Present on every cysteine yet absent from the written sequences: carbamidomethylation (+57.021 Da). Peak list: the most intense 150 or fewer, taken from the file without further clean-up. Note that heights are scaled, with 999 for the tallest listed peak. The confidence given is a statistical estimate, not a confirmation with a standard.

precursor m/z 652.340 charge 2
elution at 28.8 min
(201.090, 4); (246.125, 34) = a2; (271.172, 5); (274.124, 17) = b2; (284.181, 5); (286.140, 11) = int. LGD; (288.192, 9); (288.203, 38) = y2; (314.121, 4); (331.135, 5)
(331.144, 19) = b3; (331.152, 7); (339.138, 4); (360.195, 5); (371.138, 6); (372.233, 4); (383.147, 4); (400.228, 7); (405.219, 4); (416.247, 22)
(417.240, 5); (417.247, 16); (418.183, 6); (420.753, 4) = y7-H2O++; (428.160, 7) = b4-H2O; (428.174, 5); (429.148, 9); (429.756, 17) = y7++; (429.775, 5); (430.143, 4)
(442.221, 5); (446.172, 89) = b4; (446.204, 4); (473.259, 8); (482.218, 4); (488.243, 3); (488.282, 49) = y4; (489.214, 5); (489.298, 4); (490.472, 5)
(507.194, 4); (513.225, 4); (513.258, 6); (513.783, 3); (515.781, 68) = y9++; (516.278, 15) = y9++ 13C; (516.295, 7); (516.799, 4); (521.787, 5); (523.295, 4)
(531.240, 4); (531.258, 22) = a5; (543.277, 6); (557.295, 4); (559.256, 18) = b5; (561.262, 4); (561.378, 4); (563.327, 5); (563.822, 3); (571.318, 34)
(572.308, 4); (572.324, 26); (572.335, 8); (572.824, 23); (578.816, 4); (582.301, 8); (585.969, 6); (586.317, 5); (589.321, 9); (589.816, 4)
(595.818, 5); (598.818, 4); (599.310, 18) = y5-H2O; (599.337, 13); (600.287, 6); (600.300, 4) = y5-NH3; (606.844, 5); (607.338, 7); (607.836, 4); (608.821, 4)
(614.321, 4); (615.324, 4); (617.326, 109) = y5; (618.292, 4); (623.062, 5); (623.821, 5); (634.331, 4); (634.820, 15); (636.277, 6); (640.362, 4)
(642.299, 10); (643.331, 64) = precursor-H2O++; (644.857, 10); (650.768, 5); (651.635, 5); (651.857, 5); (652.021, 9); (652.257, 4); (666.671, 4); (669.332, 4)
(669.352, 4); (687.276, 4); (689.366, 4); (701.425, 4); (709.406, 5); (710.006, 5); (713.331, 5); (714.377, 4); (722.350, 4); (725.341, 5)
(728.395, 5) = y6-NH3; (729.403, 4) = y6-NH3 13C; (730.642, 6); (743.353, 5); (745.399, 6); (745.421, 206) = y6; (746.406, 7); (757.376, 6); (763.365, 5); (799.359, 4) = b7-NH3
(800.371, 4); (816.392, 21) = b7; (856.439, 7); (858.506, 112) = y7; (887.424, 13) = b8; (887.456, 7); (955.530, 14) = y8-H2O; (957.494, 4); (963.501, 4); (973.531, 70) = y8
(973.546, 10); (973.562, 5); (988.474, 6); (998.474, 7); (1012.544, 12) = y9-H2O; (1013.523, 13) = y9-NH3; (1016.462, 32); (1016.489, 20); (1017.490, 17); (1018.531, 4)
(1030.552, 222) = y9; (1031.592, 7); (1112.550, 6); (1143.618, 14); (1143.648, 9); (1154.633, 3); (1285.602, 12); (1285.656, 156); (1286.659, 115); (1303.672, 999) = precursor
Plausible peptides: {"CLGDIKEAEIR": 0.99}
PTMs: only the fixed ones
Monoisotopic mass: 1302.6602 Da
Intensity explained: 68%
Bond coverage: 8 of 10
Protein: Oxidoreductase (D1632_16710, A0A3M7L910)
Taxon: Chryseobacterium nematophagum
Measured neutral mass: 1302.665 Da

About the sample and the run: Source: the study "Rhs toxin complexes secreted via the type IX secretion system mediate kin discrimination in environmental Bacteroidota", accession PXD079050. The origin of the sample is Chryseobacterium nematophagum. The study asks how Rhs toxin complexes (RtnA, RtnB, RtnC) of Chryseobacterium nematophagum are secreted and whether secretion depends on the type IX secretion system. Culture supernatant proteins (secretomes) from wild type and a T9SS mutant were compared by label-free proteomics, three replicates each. The sample: material: culture supernatant (secreted proteins); time: overnight culture; extract: TCA precipitation. The proteins were cleaved with trypsin. Acquisition instrument: timsTOF HT.